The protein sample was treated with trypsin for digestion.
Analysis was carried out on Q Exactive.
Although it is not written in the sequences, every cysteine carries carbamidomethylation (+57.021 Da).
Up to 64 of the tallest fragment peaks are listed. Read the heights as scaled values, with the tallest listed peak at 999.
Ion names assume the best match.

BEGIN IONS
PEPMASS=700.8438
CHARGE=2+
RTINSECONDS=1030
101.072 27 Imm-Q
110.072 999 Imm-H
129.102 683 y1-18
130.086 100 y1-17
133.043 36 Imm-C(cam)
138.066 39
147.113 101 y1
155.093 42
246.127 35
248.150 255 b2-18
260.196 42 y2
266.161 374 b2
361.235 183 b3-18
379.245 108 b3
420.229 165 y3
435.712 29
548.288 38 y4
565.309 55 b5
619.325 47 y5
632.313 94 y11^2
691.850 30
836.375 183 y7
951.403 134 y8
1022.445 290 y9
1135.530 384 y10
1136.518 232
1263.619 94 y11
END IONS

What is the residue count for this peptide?
The peptide is 12 residues long.

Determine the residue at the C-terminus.
The residue is lysine (K).

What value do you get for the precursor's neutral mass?
Mass (neutral) 1399.673 Da, computed as (m/z − 1.00728) × 2.

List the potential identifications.
HKLADGCAQCLK
Conf.: high, 99%

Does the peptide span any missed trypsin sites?
Count: 1. Location: after K2.